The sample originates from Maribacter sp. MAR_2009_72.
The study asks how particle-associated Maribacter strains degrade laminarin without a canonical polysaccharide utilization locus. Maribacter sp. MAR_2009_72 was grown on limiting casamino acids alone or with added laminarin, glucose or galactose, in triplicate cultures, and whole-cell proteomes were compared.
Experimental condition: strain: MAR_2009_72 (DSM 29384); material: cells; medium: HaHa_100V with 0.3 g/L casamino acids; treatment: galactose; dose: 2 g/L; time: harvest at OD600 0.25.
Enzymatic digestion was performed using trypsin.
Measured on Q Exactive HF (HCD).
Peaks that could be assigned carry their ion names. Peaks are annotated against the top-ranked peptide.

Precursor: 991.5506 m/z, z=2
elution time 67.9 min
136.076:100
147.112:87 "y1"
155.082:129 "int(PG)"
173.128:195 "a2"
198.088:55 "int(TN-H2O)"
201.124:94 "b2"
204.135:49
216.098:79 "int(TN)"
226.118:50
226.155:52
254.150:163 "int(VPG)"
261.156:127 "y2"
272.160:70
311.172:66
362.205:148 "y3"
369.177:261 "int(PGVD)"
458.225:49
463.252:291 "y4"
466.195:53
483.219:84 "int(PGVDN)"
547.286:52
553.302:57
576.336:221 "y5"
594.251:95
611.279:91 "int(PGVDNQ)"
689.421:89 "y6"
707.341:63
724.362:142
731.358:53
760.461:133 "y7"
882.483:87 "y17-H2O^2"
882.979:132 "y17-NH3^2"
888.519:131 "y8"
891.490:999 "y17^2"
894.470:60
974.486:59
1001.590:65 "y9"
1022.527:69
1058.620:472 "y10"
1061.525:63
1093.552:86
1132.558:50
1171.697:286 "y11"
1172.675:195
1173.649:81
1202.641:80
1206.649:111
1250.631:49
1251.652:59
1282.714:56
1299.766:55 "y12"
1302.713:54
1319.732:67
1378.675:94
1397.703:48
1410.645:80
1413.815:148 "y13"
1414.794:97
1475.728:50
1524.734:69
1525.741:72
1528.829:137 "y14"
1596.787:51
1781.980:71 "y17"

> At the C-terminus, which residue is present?
Lysine (K)

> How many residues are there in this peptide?
Peptide length = 19 residues.

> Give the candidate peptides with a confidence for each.
TVPGVDNQLGLQALLTTNK
Match probability: 0.99

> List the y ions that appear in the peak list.
y1, y2, y3, y4, y5, y6, y7, y8, y9, y10, y11, y12, y13, y14 and y17.

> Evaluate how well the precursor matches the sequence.
The calculated m/z equals 991.5495; accordingly, the error equals +1.1 ppm.

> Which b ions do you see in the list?
b2.